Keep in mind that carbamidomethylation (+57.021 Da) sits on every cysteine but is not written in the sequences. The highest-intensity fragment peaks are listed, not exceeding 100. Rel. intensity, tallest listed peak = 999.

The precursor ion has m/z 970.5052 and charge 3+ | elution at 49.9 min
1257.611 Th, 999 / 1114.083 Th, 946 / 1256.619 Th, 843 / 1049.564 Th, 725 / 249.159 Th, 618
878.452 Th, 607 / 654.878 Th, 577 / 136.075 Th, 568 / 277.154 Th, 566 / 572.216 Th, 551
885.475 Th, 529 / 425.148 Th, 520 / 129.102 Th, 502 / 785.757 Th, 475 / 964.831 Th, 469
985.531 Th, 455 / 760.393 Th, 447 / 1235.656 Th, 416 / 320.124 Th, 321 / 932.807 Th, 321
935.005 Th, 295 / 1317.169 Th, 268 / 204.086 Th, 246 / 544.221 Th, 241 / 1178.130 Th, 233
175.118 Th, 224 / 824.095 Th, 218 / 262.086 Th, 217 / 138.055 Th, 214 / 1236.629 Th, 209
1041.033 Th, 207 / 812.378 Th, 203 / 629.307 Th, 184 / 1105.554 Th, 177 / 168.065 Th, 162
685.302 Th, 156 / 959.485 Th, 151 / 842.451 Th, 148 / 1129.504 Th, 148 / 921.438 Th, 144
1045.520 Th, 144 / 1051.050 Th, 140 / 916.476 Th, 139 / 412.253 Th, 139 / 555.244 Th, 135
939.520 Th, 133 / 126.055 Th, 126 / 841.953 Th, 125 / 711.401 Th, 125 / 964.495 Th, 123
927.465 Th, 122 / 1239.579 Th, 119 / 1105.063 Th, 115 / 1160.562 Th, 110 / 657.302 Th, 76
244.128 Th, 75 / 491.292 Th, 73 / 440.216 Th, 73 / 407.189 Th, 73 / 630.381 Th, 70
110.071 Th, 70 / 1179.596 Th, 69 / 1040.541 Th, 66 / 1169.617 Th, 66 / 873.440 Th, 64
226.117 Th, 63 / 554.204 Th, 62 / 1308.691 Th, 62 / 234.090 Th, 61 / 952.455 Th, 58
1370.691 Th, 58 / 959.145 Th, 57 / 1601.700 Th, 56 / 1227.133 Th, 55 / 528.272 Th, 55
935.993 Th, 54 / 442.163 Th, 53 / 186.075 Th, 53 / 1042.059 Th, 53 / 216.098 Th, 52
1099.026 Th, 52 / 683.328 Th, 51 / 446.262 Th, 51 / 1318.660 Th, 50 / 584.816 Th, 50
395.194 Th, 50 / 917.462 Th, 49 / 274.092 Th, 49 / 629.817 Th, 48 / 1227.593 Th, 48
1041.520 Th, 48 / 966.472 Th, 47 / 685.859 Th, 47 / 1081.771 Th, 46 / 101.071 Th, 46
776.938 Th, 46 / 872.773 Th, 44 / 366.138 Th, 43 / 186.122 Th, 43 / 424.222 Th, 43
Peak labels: 175.118: y1; 939.520: y8; 654.878: y11 2+; 841.953: y14 2+; 885.475: y15 2+; 935.005: y16 2+; 985.531: y17 2+; 1049.564: y18 2+; 1114.083: y19 2+; 1178.130: y20 2+; 1235.656: y21 2+; 824.095: y21 3+; 1317.169: y22 2+; 878.452: y22 3+; 932.807: y23 3+; 277.154: b2; 440.216: b3; 555.244: b4; 683.328: b5; 812.378: b6; 1227.593: b10; 1040.541: y18-H2O 2+; 1041.033: y18-NH3 2+; 1105.063: y19-H2O 2+; 1105.554: y19-NH3 2+; 1169.617: y20-NH3 2+; 1227.133: y21-NH3 2+; 249.159: a2; 964.495: p-H2O 3+; 964.831: p-NH3 3+; 244.128: DK internal; 407.189: YDK internal; 442.163: YYD internal; 101.071: imm. Q; 136.075: imm. Y; 842.451: y14 2+ isotope
Candidate: LYYDKEQTVSMKDNVRPLQQLGQR, 99%
Modified residues: none; Theoretical neutral mass: 2908.4865 Da; Mass error: +2.5 ppm; Source protein: Carbonic anhydrase 4 (CA4, P22748); Location: 256-279; Taxon: Homo sapiens

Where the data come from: This one is from Homo sapiens. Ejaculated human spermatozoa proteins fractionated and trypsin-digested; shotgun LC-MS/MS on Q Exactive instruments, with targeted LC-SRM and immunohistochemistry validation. The sample: material: ejaculated spermatozoa. Enzyme: trypsin. The fragments were produced by HCD.